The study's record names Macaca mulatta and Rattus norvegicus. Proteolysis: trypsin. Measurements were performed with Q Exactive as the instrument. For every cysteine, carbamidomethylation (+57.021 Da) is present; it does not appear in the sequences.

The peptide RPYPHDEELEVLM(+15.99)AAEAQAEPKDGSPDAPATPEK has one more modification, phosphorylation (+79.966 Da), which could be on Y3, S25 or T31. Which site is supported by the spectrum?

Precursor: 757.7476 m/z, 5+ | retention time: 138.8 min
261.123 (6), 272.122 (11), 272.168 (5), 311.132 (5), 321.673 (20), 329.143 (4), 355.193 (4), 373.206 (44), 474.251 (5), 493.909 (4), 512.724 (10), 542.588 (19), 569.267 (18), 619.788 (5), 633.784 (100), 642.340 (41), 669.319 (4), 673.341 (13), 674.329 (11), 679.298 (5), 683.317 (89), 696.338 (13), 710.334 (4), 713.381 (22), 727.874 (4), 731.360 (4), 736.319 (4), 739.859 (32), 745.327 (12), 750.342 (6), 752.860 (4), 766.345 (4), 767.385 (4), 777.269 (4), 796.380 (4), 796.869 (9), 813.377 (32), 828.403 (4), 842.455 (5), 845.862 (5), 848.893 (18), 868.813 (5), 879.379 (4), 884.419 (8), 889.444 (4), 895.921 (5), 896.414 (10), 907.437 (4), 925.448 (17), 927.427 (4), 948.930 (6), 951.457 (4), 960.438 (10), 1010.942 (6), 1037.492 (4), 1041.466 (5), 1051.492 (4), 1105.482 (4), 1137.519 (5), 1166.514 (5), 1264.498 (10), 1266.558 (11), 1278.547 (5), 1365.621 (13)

The answer is S25, corresponding to RPYPHDEELEVLM(+15.99)AAEAQAEPKDGS(+79.97)PDAPATPEK. The fragment evidence, y6 2+ at 321.673, y6 at 642.340 and y7 at 713.381, agrees with S25 but not with T31. Modification at S25 explains b10 2+ at 633.784, b11 2+ at 683.317 and b12 2+ at 739.859; modification at Y3 does not.

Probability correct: 99%
Matched peaks: 261.123 = int. PY, 272.122 = int. AAE, 311.132 = int. EAQ-H2O, 321.673 = y6 2+, 329.143 = int. EAQ, 355.193 = y3-H2O, 373.206 = y3, 474.251 = y4, 512.724 = b8 2+, 542.588 = b13 3+, 569.267 = b9 2+, 633.784 = b10 2+, 642.340 = y6, 683.317 = b11 2+, 696.338 = y14-H3PO4 2+, 713.381 = y7, 736.319 = y14-H2O 2+, 739.859 = b12 2+, 745.327 = y14 2+, 766.345 = b6, 796.380 = y16-H3PO4 2+, 813.377 = b13 2+, 828.403 = y8, 848.893 = b14 2+, 884.419 = b15 2+, 895.921 = y18-H3PO4 2+, 907.437 = y9-H2O, 925.448 = y9, 948.930 = b16 2+, 960.438 = y19-H3PO4 2+, 1051.492 = y11-H3PO4, 1137.519 = b9, 1166.514 = y12-H3PO4, 1264.498 = y12, 1266.558 = b10, 1365.621 = b11